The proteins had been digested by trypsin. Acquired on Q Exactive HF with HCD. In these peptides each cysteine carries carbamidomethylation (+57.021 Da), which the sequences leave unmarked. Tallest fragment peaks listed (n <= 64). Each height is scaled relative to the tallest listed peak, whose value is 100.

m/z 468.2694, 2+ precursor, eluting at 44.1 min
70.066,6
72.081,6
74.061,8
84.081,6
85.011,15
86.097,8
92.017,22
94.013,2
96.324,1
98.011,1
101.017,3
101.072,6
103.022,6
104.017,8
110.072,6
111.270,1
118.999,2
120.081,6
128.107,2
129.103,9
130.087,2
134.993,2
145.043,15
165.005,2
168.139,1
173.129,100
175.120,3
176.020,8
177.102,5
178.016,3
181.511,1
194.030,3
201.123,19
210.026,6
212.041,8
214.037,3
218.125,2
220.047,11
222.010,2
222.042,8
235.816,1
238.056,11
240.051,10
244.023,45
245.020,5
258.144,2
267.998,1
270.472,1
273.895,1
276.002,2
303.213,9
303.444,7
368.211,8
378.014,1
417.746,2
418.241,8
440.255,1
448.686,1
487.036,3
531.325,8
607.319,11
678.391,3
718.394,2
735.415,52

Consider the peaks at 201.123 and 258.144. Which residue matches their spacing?
The gap equals 57.021 and corresponds to glycine (G), which has a residue mass of 57.021.

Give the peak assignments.
72.081	imm(V)
74.061	a1
84.081	imm(K-NH3)
86.097	imm(L/I)
120.081	imm(F)
129.103	y1-H2O
130.087	y1-NH3
173.129	a2
201.123	b2
258.144	b3
303.213	y2
368.211	y6^2
417.746	y7^2
418.241	y3
531.325	y4
678.391	y5
718.394	y6-NH3
735.415	y6

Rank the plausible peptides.
TVGFIDRK
Posterior probability: 0.99

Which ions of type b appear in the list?
b2 and b3.